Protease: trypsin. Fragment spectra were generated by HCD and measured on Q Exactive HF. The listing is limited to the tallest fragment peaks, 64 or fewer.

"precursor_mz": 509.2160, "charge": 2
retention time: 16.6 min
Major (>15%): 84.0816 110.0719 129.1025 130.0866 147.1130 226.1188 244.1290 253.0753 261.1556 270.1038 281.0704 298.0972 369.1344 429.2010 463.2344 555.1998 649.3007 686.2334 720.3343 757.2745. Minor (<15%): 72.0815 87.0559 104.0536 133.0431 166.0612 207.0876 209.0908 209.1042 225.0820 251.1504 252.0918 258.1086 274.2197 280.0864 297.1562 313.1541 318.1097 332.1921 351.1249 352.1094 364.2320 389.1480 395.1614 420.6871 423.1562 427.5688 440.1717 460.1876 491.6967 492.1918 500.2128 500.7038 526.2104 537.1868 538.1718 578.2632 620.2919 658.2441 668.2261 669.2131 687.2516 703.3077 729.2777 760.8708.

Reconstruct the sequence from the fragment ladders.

From precursor m/z 509.2160 and charge 2+, the neutral mass comes to 1016.417 Da.

y series | from C-terminus | start H2O + H+ (19.018):
y1 147.1130: +128.0952 = K
y2 261.1556: +114.0426 = N
y3 332.1921: +71.0365 = A
y4 463.2344: +131.0423 = M
y5 578.2632: +115.0288 = D
y6 649.3007: +71.0375 = A
y7 720.3343: +71.0336 = A
Remaining mass between the last y ion and MH+: 297.09 = possibly C(+57.02) + H (order not shown)

Reading the b ions from the N-terminus, with a proton (1.007) as the start:
b2 298.0972: +297.0899 = possibly C(+57.02) + H (order not shown)
b3 369.1344: +71.0372 = A
b4 440.1717: +71.0373 = A
b5 555.1998: +115.0281 = D
b6 686.2334: +131.0336 = M
b7 757.2745: +71.0411 = A
Step from the last b ion to MH+ less water: 242.14 = possibly E + L/I, or K + N (order not shown)

Reading, N- to C-terminus: <gap 297.0899>AADMANK (unresolved stretches are given as masses).

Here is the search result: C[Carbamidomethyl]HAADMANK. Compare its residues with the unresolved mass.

C[Carbamidomethyl]H accounts for the 297.0899 gap (calc. 297.090).
Whole peptide: calculated 1016.417 Da, measured 1016.417.

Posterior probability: 0.99
Interpreted peaks: 84.0816 = imm. K-NH3 | 87.0559 = imm. N | 104.0536 = imm. M | 110.0719 = imm. H | 129.1025 = y1-H2O | 130.0866 = y1-NH3 | 133.0431 = a1 | 147.1130 = y1 | 209.1042 = internal HA | 244.1290 = y2-NH3 | 258.1086 = internal AAD | 261.1556 = y2 | 270.1038 = a2 | 280.0864 = b2-H2O | 298.0972 = b2 | 318.1097 = internal ADM | 332.1921 = y3 | 351.1249 = b3-H2O | 369.1344 = b3 | 389.1480 = internal AADM | 420.6871 = y8-NH3²⁺ | 429.2010 = y8²⁺ | 440.1717 = b4 | 463.2344 = y4 | 500.2128 = precursor-H2O²⁺ | 500.7038 = precursor-NH3²⁺ | 537.1868 = b5-H2O | 555.1998 = b5 | 578.2632 = y5 | 649.3007 = y6 | 658.2441 = a6 | 668.2261 = b6-H2O | 686.2334 = b6 | 703.3077 = y7-NH3 | 720.3343 = y7 | 729.2777 = a7 | 757.2745 = b7